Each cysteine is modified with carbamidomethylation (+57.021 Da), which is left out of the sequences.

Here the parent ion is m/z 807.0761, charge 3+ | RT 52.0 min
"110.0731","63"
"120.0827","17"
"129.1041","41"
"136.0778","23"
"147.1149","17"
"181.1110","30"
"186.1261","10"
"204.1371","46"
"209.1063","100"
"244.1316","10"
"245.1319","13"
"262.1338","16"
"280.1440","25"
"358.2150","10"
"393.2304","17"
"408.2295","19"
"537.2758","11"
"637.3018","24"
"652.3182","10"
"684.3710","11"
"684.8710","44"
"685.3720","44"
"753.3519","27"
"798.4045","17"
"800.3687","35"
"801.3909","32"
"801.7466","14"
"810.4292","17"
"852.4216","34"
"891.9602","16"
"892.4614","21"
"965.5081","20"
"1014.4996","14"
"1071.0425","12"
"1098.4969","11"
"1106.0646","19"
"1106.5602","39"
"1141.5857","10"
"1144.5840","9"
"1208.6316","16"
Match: HAAIEDYPSNIDKIVSEEGFGK (very strong)
Molecular formula: C107H163N27O37
Calculated monoisotopic mass: 2418.1703 Da
Matched intensity: 76%
Backbone bonds with an ion: 15 of 21
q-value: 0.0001
From protein: DUF1846 domain-containing protein (BTBSAS_50129, A0A1D2LNM7)
Location: 139-160
Taxon: Brochothrix thermosphacta
Marked peaks:
"110.0731","63" (immonium H)
"120.0827","17" (immonium F)
"129.1041","41" (y1-18)
"136.0778","23" (immonium Y)
"147.1149","17" (y1)
"181.1110","30" (a2)
"186.1261","10" (y2-18)
"204.1371","46" (y2)
"209.1063","100" (b2)
"244.1316","10" (int. DK)
"245.1319","13" (?)
"262.1338","16" (b3-18)
"280.1440","25" (b3)
"358.2150","10" (?)
"393.2304","17" (b4)
"408.2295","19" (y4)
"537.2758","11" (y5)
"637.3018","24" (b6)
"652.3182","10" (?)
"684.3710","11" (?)
"684.8710","44" (?)
"685.3720","44" (?)
"753.3519","27" (y7)
"798.4045","17" (?)
"800.3687","35" (b7)
"801.3909","32" (?)
"801.7466","14" (?)
"810.4292","17" (y15^2)
"852.4216","34" (y8)
"891.9602","16" (y16^2)
"892.4614","21" (y16^2 isotope)
"965.5081","20" (y9)
"1014.4996","14" (?)
"1071.0425","12" (?)
"1098.4969","11" (b10)
"1106.0646","19" (y20^2)
"1106.5602","39" (y20^2 isotope)
"1141.5857","10" (y21^2)
"1144.5840","9" (?)
"1208.6316","16" (y11)

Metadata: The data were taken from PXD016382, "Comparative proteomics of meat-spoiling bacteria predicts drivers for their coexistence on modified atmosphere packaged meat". The sample: material: bacterial cells; medium: meat simulation medium; time: exponential growth phase. Proteins were subjected to digestion with trypsin. MS2 spectra: HCD, acquired on Q Exactive HF-X.